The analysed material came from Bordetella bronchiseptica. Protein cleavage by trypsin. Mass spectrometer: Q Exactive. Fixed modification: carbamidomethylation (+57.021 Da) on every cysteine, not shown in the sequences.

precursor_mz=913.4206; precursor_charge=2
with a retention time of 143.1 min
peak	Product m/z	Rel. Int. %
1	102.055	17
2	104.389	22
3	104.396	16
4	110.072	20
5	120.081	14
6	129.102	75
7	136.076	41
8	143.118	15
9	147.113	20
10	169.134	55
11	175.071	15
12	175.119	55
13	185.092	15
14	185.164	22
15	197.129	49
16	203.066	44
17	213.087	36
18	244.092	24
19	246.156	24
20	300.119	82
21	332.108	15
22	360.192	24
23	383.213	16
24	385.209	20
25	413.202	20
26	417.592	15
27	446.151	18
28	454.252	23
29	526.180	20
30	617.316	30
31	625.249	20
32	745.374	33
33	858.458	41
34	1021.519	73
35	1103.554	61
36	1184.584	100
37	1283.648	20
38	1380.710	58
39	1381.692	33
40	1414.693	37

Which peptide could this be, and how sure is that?
SDENPVYYIQYAHAR 90%

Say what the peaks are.
102.055	imm(E)
110.072	imm(H)
136.076	imm(Y)
169.134	int(PV-CO)
175.071	a2
175.119	y1
197.129	int(PV)
203.066	b2
244.092	int(EN)
246.156	y2
332.108	b3
360.192	int(PVY)
383.213	y3
446.151	b4
454.252	y4
526.180	b5-NH3
617.316	y5
625.249	b6-NH3
745.374	y6
858.458	y7
1021.519	y8
1184.584	y9
1283.648	y10
1380.710	y11

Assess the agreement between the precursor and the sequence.
Using the theoretical m/z of 913.4288, one obtains an error of -9.0 ppm.

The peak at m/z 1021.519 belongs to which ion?
The signal at m/z 1021.519 is annotated y8: the last 8 residues (YIQYAHAR), charge 1+.